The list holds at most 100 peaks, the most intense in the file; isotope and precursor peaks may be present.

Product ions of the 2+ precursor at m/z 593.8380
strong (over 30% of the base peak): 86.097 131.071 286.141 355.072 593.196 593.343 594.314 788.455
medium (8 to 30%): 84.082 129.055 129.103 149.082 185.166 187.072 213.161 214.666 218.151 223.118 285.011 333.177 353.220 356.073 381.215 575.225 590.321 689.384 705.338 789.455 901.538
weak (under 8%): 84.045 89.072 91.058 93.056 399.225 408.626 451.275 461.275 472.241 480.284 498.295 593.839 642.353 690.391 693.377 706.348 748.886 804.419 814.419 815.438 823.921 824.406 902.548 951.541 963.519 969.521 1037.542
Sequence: EGVIVVEKDAK (prob. 99%)
Modifications: none | Mass error: +0.8 ppm | Matched intensity: 46% | Bonds covered: 8 of 10 | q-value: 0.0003 | Protein match: 40S ribosomal protein S10, putative (PF3D7_0719700, Q8IBQ5) | Residues: 29-39 | Taxon: Plasmodium falciparum | Residues whose order the peaks leave open: E1-G2, A10-K11
Peaks accounted for:
- 788.46: y7
- 86.10: imm. L/I
- 286.14: b3
- 187.07: b2
- 689.38: y6
- 218.15: y2
- 129.10: y1-H2O
- 901.54: y8
- 185.17: int VI-CO
- 590.32: y5
- 84.08: imm. K-NH3
- 789.46: y7 iso1
- 213.16: int VI
- 381.22: b4-H2O
- 333.18: y3
- 480.28: b5-H2O
- 690.39: y6 iso1
- 399.23: b4
- 902.55: y8 iso1
- 461.28: y4
- 593.84: parent^2
- 451.28: y8^2
- 969.52: b9
- 498.30: b5
- 472.24: int VEKD
- 84.05: imm. E-H2O

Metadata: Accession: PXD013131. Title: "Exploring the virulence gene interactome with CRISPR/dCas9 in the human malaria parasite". The sample under study is from Plasmodium falciparum 3D7. The study identifies proteins associated with var virulence gene regulatory elements in Plasmodium falciparum by targeting a tagged, catalytically inactive Cas9 to var promoters or introns, cross-linking, and immunoprecipitating chromatin for label-free proteomics. A non-targeted dCas9 strain served as background control, with replicate immunoprecipitations per strain. Protease used: trypsin. Instrument: Q Exactive HF-X; fragmentation: HCD.